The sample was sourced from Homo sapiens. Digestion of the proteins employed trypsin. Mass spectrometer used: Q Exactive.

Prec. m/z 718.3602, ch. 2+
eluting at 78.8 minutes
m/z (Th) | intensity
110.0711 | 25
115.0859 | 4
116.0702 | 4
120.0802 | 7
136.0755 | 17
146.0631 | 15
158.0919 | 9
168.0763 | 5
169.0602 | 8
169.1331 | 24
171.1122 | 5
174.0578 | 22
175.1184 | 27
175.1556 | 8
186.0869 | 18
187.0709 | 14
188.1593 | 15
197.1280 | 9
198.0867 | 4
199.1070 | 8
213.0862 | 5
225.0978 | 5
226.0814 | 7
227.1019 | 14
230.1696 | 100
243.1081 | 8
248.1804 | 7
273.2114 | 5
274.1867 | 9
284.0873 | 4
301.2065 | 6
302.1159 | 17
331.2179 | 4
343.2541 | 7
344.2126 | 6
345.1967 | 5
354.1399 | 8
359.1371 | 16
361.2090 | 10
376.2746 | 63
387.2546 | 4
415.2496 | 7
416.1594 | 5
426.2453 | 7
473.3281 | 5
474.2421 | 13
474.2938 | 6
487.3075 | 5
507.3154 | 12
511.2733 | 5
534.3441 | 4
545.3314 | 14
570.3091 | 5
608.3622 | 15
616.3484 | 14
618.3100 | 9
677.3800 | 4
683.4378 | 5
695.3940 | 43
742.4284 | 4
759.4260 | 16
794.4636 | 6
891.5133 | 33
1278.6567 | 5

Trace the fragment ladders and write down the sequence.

The 2+ precursor at m/z 718.3602 corresponds to a neutral mass of 1434.706 Da.

y ladder from the C-terminus, baseline water + proton = 19.018:
y1 376.2746: +357.2568 = K(+229.16)
y2 507.3154: +131.0408 = M
y3 608.3622: +101.0468 = T
y4 695.3940: +87.0318 = S
y5 794.4636: +99.0696 = V
y6 891.5133: +97.0497 = P
End of the y ladder to MH+: 544.20 = a gap of unknown composition

The b ions, taken from the N-terminus, build up from a proton (1.007):
b1 174.0578: +173.0505 = M with the terminal +42.01
b2 302.1159: +128.0581 = Q
b3 359.1371: +57.0212 = G
b4 416.1594: +57.0223 = G

The complement of y 891.5133 lies 129.05 from b 416.1594: E

Record: peptide (+42.01)-MQGGEPVSTMK(+229.16), matched; mass 1434.705 Da, calculated.

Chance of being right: 0.99
Fragment ions: a1 (146.0631), b1 (174.0578), cleaved tag (230.1696), int(QGG) (243.1081), b2 (302.1159), b3 (359.1371), y1 (376.2746), b4 (416.1594), y2 (507.3154), y3 (608.3622), y4-H2O (677.3800), y4 (695.3940), y5 (794.4636), y6 (891.5133)